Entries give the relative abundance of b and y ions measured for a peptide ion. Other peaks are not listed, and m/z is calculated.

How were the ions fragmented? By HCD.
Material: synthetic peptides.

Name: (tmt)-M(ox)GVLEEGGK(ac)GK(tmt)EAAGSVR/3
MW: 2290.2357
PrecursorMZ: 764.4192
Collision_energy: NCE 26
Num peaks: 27
175.119 44 y1+
274.187 4 y2+
377.206 20 b1+
418.241 8 y4+
434.227 4 b2+
489.278 5 y5+
523.811 6 y8++
533.295 15 b3+
552.322 10 y9++
560.315 24 y6+
637.375 8 y10++
646.380 5 b4+
665.886 6 y11++
689.358 6 y7+
694.396 100 y12++
758.918 59 y13++
775.422 17 b5+
801.950 4 b11++
823.439 11 y14++
866.471 17 b12++
879.981 18 y15++
901.990 8 b13++
904.465 16 b6+
937.508 7 b14++
958.026 23 y17++
1009.535 5 b16++
1059.069 17 b17++

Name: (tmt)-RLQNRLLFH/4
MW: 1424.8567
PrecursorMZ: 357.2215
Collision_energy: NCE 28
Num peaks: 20
156.077 100 y1+
193.639 7 b1++
299.858 24 b5+++
303.145 17 y2+
314.211 5 b3++
337.552 20 b6+++
343.211 2 y5++
347.538 2 y8+++
371.232 11 b4++
375.247 34 b7+++
400.232 9 y6++
416.229 9 y3+
424.270 60 b8+++
449.283 8 b5++
464.262 3 y7++
499.355 4 b2+
505.825 3 b6++
520.804 2 y8++
529.313 3 y4+
562.367 19 b7++

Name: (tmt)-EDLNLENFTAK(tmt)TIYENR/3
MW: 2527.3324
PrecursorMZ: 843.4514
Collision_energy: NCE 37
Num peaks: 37
175.119 30 y1+
289.162 43 y2+
359.213 24 b1+
418.204 7 y3+
474.240 100 b2+
576.832 2 y7++
581.268 13 y4+
587.324 30 b3+
612.351 2 y8++
662.875 3 y9++
694.352 8 y5+
701.367 84 b4+
736.409 3 y10++
793.430 3 y11++
795.400 13 y6+
814.451 27 b5+
857.952 2 y12++
867.477 4 b11++
914.494 3 y13++
918.001 3 b12++
943.493 23 b6+
971.515 1 y14++
974.543 1 b13++
1028.057 2 y15++
1057.536 16 b7+
1120.596 2 b15++
1152.657 5 y7+
1177.618 5 b16++
1204.605 5 b8+
1223.695 7 y8+
1305.652 3 b9+
1324.742 6 y9+
1376.690 4 b10+
1471.811 3 y10+
1585.854 4 y11+
1714.896 3 y12+
1827.980 1 y13+

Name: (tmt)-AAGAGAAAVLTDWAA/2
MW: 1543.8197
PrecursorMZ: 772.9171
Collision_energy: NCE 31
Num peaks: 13
161.092 2 y2+
301.207 4 b1+
347.171 7 y3+
372.244 4 b2+
500.303 6 b4+
557.324 5 b5+
628.362 21 b6+
699.399 34 b7+
770.436 100 b8+
869.504 83 b9+
982.588 28 b10+
1083.636 9 b11+
1198.663 48 b12+

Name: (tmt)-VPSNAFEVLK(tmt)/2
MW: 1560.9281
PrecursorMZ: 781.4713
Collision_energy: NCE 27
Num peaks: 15
329.239 100 b1+
376.276 13 y1+
489.360 8 y2+
588.428 6 y3+
617.356 16 y9++
627.366 2 b4+
698.403 2 b5+
717.471 3 y4+
845.472 1 b6+
864.539 3 y5+
935.576 1 y6+
974.514 2 b7+
1073.583 2 b8+
1186.667 3 b9+
1233.704 28 y9+

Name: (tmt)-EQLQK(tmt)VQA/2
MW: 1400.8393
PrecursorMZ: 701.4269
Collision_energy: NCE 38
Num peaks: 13
218.114 4 y2+
359.213 56 b1+
487.271 42 b2+
543.340 100 b5++
592.874 74 b6++
600.355 34 b3+
656.903 70 b7++
674.440 24 y4+
728.414 33 b4+
802.498 24 y5+
915.582 20 y6+
1043.641 19 y7+
1085.672 6 b5+

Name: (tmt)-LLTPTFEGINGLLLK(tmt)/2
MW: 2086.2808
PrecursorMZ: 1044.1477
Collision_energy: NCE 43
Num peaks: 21
343.254 100 b1+
376.276 44 y1+
456.338 69 b2+
489.360 26 y2+
557.386 42 b3+
602.444 18 y3+
715.528 4 y4+
755.486 7 b5+
772.549 10 y5+
886.592 8 y6+
902.555 4 b6+
999.676 1 y7+
1031.597 4 b7+
1056.698 3 y8+
1088.619 7 b8+
1185.740 1 y9+
1201.703 1 b9+
1315.746 2 b10+
1332.809 2 y10+
1372.767 2 b11+
1530.909 2 y12+

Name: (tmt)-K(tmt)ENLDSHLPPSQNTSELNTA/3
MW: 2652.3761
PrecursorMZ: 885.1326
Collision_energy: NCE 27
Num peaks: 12
191.103 12 y2+
305.146 4 y3+
529.816 19 b5++
641.861 50 b7++
698.403 100 b8++
746.930 8 b9++
960.023 4 b13++
1058.625 4 b5+
1118.584 12 b16++
1175.126 8 b17++
1258.591 15 y12+
1395.800 12 b8+